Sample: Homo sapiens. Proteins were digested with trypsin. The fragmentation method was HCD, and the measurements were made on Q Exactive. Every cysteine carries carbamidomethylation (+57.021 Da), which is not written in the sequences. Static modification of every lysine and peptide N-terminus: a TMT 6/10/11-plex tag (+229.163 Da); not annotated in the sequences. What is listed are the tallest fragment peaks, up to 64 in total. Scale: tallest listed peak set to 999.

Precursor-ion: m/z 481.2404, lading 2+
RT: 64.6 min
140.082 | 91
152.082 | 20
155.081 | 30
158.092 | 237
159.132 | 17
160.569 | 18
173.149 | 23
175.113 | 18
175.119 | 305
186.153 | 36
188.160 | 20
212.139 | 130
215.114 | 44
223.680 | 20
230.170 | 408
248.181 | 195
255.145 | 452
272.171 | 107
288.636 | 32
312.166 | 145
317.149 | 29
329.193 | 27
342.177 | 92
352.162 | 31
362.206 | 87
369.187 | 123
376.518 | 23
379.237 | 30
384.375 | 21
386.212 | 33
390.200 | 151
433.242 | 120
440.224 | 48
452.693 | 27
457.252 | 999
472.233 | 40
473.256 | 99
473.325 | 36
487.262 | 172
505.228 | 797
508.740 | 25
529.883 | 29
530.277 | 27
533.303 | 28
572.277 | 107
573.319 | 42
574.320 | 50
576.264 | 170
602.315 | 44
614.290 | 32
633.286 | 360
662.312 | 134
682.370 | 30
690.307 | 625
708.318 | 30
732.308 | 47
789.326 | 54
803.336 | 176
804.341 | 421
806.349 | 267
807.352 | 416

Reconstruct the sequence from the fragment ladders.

A precursor at m/z 481.2404 with charge 2+ means a neutral mass of 960.466 Da.

y ladder, read from the C-terminal end, beginning with water plus a proton (19.018):
y1 175.119: +156.101 = R
y2 272.171: +97.052 = P
y3 329.193: +57.022 = G
y4 386.212: +57.019 = G
y5 457.252: +71.040 = A
y6 572.277: +115.025 = D
Beyond the last y ion, up to the whole peptide (MH+): 389.20 = C(+57.02) with the terminal +229.16

b ions in order from the N-terminus, measured from a proton (1.007):
b1 390.200: +389.193 = C(+57.02) with the terminal +229.16
b2 505.228: +115.028 = D
b3 576.264: +71.036 = A
b4 633.286: +57.022 = G
b5 690.307: +57.021 = G
Gap from the last b ion to MH+ - H2O: 253.16 = a mass that would fit P + R

The matching sequence is CDAGGPR, which has a calculated mass of 960.465 Da.

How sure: 0.99
Fragment annotation: 457.252 y5, 505.228 b2, 690.307 b5, 255.145 y2-NH3, 230.170 cleaved tag, 633.286 b4, 175.119 y1, 158.092 y1-NH3, 576.264 b3, 390.200 b1, 312.166 y3-NH3, 662.312 a5, 369.187 y4-NH3, 272.171 y2, 572.277 y6, 362.206 a1, 440.224 y5-NH3, 472.233 prec-H2O²⁺, 386.212 y4, 155.081 int. GP, 329.193 y3